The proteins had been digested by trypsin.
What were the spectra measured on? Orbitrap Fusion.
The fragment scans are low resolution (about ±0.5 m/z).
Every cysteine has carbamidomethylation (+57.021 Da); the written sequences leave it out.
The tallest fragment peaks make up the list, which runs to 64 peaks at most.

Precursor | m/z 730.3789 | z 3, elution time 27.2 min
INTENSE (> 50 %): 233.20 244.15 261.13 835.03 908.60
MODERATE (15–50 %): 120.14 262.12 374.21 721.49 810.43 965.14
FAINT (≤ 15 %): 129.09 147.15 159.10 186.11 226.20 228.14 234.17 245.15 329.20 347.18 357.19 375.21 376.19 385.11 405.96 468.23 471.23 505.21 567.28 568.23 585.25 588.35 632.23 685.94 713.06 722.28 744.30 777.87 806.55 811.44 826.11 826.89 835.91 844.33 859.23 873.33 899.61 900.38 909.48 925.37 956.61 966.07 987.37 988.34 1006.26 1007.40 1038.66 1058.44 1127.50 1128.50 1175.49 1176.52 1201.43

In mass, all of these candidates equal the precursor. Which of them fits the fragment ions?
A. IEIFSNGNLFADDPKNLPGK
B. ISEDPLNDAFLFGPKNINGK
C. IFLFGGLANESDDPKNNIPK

IFLFGGLANESDDPKNNIPK (C). For the b and y ions, the match counts are 6 for A, 4 for B and 20 for C.

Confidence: 0.99
Interpreted peaks: 147.15 -> y(1)+ | 244.15 -> y(2)+ | 471.23 -> y(4)+ | 585.25 -> y(5)+ | 810.43 -> y(7)+ | 925.37 -> y(8)+ | 1127.50 -> y(10)+ | 685.94 -> y(12)++ | 721.49 -> y(13)++ | 777.87 -> y(14)++ | 806.55 -> y(15)++ | 835.03 -> y(16)++ | 908.60 -> y(17)++ | 965.14 -> y(18)++ | 1038.66 -> y(19)++ | 261.13 -> b(2)+ | 374.21 -> b(3)+ | 129.09 -> y(1)-H2O+ | 226.20 -> y(2)-H2O+ | 567.28 -> y(5)-H2O+ | 233.20 -> a(2)+ | 120.14 -> immonium F | 811.44 -> y(7)+ iso1 | 1128.50 -> y(10)+ iso1